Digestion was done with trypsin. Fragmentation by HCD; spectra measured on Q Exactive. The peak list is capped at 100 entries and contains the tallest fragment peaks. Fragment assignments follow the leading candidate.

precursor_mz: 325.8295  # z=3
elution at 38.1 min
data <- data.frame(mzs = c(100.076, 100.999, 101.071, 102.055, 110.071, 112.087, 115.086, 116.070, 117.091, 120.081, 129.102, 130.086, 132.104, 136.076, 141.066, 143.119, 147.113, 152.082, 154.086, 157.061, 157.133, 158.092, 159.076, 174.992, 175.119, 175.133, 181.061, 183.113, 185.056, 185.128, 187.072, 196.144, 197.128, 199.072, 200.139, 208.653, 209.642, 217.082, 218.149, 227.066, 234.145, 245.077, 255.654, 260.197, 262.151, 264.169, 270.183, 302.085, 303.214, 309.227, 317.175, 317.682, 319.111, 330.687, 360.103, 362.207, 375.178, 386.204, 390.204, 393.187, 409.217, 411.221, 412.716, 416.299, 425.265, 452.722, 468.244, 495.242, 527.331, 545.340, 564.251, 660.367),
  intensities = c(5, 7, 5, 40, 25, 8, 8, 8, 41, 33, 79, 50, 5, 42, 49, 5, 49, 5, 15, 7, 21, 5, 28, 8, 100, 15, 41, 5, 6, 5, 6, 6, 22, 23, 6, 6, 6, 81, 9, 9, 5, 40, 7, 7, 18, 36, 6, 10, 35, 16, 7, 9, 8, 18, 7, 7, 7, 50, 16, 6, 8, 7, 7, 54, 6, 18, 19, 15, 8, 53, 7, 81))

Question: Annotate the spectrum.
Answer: Imm-E at 102.055, Imm-R-17 at 112.087, y1-18 at 129.102, y1-17 at 130.086, y1 at 147.113, y3-17^2 at 200.139, y3^2 at 208.653, a2 at 217.082, b2-18 at 227.066, b2 at 245.077, y4-18^2 at 264.169, y2 at 303.214, y5^2 at 330.687, y3 at 416.299, y4-18 at 527.331, y4 at 545.340, y5 at 660.367

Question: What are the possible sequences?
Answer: DEADELRK
Probability correct: 99%

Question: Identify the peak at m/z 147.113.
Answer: The ion observed at m/z 147.113 is y1. It represents the last residue (K), charge 1+.

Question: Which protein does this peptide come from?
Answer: Apolipoprotein L2 (APOL2, Q9BQE5), residues 47 to 54.

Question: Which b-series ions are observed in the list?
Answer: b2.